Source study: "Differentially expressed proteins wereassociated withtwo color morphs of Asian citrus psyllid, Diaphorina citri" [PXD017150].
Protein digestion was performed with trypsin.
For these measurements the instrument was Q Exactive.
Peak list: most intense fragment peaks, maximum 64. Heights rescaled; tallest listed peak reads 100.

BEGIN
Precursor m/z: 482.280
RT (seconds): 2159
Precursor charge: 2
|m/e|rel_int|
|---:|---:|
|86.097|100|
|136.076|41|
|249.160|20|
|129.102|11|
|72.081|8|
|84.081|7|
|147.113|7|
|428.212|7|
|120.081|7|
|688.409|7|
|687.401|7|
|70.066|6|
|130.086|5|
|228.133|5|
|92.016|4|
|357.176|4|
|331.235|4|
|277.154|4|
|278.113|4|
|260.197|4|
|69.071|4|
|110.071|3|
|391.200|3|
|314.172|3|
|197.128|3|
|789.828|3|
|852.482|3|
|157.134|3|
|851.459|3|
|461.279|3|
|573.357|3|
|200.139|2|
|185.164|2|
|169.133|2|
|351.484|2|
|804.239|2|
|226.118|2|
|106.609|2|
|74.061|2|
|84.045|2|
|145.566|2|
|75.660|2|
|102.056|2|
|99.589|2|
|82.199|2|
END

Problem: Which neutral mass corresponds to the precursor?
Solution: 962.545 Da = 2 × (m/z − 1.00728).

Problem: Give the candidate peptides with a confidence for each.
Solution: IYNLEAIK
Chance of being right: 99%
Close rivals: none close

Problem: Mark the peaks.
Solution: 86.10 [immonium L/I] | 136.08 [immonium Y] | 249.16 [a2] | 129.10 [y1-H2O] | 84.08 [immonium K-NH3] | 147.11 [y1] | 428.21 [internal NLEA] | 687.40 [y6] | 130.09 [y1-NH3] | 228.13 [internal NL] | 357.18 [internal NLE] | 331.24 [y3] | 277.15 [b2] | 278.11 [internal YN] | 260.20 [y2] | 391.20 [b3] | 314.17 [internal LEA] | 573.36 [y5] | 200.14 [internal NL-CO] | 84.05 [immonium E-H2O] | 102.06 [immonium E]

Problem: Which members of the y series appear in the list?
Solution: y1, y2, y3, y5 and y6.

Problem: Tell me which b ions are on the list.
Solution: b2 and b3.

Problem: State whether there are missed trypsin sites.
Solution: No, none.